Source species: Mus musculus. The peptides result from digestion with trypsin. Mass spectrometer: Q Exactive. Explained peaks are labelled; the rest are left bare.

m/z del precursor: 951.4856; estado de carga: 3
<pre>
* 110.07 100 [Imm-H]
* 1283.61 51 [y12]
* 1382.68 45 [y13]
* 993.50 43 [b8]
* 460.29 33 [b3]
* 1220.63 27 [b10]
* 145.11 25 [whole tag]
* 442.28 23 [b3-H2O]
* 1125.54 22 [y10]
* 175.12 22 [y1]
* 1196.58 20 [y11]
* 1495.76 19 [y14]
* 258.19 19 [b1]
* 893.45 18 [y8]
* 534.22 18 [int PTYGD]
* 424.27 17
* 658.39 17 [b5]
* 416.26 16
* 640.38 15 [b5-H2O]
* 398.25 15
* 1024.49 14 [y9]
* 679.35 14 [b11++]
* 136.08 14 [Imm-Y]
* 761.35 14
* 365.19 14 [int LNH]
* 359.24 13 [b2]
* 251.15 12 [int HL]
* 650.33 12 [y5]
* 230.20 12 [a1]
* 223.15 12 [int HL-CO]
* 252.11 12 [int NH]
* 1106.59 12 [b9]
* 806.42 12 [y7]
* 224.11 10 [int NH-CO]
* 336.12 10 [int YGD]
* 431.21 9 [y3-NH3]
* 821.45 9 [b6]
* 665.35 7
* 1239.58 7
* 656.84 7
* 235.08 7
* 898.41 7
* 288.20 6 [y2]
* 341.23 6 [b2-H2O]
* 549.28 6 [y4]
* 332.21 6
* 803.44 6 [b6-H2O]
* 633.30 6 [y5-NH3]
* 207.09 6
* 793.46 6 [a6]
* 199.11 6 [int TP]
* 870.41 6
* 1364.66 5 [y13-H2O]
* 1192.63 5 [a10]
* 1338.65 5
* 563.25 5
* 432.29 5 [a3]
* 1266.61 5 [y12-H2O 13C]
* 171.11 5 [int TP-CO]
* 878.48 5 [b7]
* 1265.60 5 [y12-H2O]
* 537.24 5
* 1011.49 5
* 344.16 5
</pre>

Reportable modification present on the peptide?
Yes, as follows: an iTRAQ 4-plex tag on the N-terminus and carbamidomethylation on C23.

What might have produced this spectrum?
[iTRAQ4plex]-LTTPTYGDLNHLVSATMSGVTTC[Carbamidomethyl]LR
Confidence: 0.99

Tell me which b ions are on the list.
b1, b2, b3, b5, b6, b7, b8, b9, b10 and b11.

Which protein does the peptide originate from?
Tubulin beta-4A chain (Tubb4a, Q9D6F9), residues 217 to 241; the same sequence is also encoded elsewhere (other genes: 4).

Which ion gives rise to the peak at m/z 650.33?
m/z: 650.33 | Ion: y5 | Description: the last 5 residues (TTCLR), charge 1+

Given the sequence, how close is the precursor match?
Error +0.7 ppm vs. calculated m/z 951.4849.